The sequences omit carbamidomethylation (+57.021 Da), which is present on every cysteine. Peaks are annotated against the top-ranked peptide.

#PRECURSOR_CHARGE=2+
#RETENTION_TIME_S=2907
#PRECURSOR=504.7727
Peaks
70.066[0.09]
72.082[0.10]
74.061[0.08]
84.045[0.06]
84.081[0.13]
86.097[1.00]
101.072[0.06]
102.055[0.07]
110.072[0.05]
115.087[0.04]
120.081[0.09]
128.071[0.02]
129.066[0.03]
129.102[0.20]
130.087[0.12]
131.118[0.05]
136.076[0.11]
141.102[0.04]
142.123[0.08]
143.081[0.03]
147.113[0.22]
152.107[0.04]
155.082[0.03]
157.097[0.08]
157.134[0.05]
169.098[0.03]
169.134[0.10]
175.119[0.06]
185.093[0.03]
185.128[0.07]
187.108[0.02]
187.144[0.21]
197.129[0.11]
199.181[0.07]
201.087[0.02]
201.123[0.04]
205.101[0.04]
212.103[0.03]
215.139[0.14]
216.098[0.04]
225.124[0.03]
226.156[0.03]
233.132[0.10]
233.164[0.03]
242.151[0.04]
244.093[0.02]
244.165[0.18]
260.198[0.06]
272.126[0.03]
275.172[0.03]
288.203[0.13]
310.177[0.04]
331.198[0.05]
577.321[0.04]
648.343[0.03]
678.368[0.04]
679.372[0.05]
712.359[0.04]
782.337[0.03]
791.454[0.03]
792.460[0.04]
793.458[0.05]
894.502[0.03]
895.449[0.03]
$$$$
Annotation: 147.113 -> y1, 331.198 -> y3, 895.449 -> y9, 185.128 -> b2, 129.102 -> y1-18, 130.087 -> y1-17, 157.134 -> a2, 272.126 -> internal SSP, 70.066 -> immonium P, 74.061 -> immonium T, 84.081 -> immonium K-17, 86.097 -> immonium L/I, 120.081 -> immonium F
Leading candidate: IAATFSSPSK, weak
Measured neutral mass: 1007.531 Da

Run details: Organisms in this study: Caenorhabditis elegans and Homo sapiens. Digested with trypsin. Which instrument and fragmentation? Q Exactive HF and HCD.